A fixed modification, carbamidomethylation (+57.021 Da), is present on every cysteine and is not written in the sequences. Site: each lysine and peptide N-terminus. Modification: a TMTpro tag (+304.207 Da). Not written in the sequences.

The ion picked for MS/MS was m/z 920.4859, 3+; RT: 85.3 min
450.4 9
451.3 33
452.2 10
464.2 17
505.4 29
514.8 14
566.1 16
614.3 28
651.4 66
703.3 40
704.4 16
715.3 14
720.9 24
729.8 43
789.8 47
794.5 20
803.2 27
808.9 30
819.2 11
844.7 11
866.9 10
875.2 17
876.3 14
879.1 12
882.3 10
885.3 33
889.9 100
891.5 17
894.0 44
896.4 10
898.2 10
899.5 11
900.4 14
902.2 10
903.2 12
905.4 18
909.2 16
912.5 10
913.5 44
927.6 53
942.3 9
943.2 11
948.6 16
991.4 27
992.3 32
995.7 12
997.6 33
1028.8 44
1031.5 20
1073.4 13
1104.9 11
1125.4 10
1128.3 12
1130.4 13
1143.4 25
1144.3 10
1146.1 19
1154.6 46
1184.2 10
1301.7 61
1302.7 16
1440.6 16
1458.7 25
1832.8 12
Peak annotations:
* 451.3 = y1 +K
* 614.3 = y2 +Y
* 715.3 = y3 +T
* 927.6 = y5 +PD
* 464.2 = y5++
* 514.8 = y6++ +T
* 1143.4 = y7 +D
* 1458.7 = y10 +PFA
* 729.8 = y10++
* 803.2 = y11++ +F
* 1128.3 = y17++
* 505.4 = b2 +AE
* 703.3 = b4 +PT
* 913.5 = b6 +PL
* 1154.6 = b8 +P[+15.9949]Q
* 1301.7 = b9 +F
* 651.4 = b9++
* 808.9 = b12++ +PFA
* 1832.8 = b14 +DT
* 720.9 = y10-H2O++
* 794.5 = y11-H2O++
* 1146.1 = b18-H2O++
* 1028.8 = y15++ or y6
* 452.2 = y1 M+1
* 704.4 = b4 M+1
* 1144.3 = y7 M+1
* 1302.7 = b9 M+1
Peptide: AEPTPLP[+15.9949]QFPFADTPDTYK (favoured)

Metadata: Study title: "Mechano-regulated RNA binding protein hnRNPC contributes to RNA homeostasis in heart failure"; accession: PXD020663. Biological source: Homo sapiens. For digestion, trypsin was used. Instrument and fragmentation method: Orbitrap Fusion Lumos, CID. The fragment scans are low resolution (about ±0.5 m/z).